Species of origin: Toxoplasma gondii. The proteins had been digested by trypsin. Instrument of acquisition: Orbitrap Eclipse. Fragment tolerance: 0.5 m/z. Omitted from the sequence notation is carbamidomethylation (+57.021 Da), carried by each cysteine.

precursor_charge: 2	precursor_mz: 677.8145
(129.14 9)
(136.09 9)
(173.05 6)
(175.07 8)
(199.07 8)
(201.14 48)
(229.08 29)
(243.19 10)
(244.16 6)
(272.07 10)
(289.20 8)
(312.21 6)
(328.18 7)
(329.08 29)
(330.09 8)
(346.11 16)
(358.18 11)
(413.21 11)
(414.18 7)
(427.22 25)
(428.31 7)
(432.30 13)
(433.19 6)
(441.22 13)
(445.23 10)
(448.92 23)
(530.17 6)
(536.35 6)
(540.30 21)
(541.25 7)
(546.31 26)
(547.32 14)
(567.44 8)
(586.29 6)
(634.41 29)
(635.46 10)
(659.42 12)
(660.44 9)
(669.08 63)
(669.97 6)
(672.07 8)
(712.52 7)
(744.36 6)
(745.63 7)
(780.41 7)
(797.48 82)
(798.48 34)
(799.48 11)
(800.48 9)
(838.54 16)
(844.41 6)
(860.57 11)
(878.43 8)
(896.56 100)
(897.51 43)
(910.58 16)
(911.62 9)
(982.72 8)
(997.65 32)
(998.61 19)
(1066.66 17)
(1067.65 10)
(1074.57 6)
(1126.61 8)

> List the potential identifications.
QCGLPSGDAFFR (0.99)

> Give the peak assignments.
y1 175.07
b2-NH3 272.07
b2 289.20
b3-H2O 328.18
b3-NH3 329.08
b3 346.11
b4-H2O 441.22
y8++ 448.92
y4 540.30
y4 isotope 541.25
precursor-H2O++ 669.08
y6 712.52
b8-H2O 797.48
b8-H2O isotope 798.48
y8-H2O 878.43
y8 896.56
y8 isotope 897.51
y10 1066.66
y10 isotope 1067.65